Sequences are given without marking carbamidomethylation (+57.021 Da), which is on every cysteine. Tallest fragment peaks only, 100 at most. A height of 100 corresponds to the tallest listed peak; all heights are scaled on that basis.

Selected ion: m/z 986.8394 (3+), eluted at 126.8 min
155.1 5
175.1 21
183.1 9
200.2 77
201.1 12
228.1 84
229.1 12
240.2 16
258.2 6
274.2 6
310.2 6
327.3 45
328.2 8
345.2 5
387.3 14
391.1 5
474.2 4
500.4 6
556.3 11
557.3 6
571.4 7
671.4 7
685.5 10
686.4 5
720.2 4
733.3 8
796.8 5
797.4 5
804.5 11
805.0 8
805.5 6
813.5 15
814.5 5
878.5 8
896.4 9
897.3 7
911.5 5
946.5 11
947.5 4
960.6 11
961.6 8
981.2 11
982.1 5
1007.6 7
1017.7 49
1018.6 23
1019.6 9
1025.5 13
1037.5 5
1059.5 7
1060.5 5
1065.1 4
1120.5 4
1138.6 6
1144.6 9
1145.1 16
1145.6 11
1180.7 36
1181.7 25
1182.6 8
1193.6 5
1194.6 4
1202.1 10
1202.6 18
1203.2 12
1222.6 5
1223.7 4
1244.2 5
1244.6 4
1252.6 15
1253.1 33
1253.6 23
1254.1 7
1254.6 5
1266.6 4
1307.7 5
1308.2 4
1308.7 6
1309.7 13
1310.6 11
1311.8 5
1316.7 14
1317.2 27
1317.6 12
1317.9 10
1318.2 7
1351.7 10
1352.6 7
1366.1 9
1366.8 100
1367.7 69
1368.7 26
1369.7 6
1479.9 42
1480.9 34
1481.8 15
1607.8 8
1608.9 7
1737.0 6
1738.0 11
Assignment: NLVKTN(deam)CDLYEKLGEYGFQNAILVR
Probability correct: 95%
Modifications: deamidation on N6
Error: +0.2 ppm
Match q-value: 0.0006
Observed mass: 2957.496 Da
Matched peaks:
| m/z | ion |
|---|---|
| 175.1 | y1 |
| 274.2 | y2 |
| 387.3 | y3 |
| 500.4 | y4 |
| 571.4 | y5 |
| 685.5 | y6 |
| 813.5 | y7 |
| 960.6 | y8 |
| 1017.7 | y9 |
| 1180.7 | y10 |
| 1309.7 | y11 |
| 1366.8 | y12 |
| 1479.9 | y13 |
| 1607.8 | y14 |
| 804.5 | y14^2+ |
| 1737.0 | y15 |
| 1145.1 | y19^2+ |
| 1202.1 | y20^2+ |
| 1252.6 | y21^2+ |
| 1316.7 | y22^2+ |
| 878.5 | y22^3+ |
| 1366.1 | y23^2+ |
| 228.1 | b2 |
| 327.3 | b3 |
| 556.3 | b5 |
| 671.4 | b6 |
| 946.5 | b8 |
| 1059.5 | b9 |
| 1222.6 | b10 |
| 1351.7 | b11 |
| 1307.7 | y22-H2O^2+ |
| 310.2 | b3-NH3 |
| 200.2 | a2 |
| 981.2 | precursor-H2O^3+ |
| 557.3 | b5 iso1 |
| 686.4 | y6 iso1 |
| 947.5 | b8 iso1 |
| 961.6 | y8 iso1 |
| 1018.6 | y9 iso1 |
| 1060.5 | b9 iso1 |
| 1181.7 | y10 iso1 |
| 1223.7 | b10 iso1 |
| 1310.6 | y11 iso1 |
| 1352.6 | b11 iso1 |
| 1367.7 | y12 iso1 |
| 1480.9 | y13 iso1 |
| 1608.9 | y14 iso1 |

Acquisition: Source species: Mus musculus. Proteolysis was carried out with trypsin. MS2 resolution: low (0.5 m/z tolerance).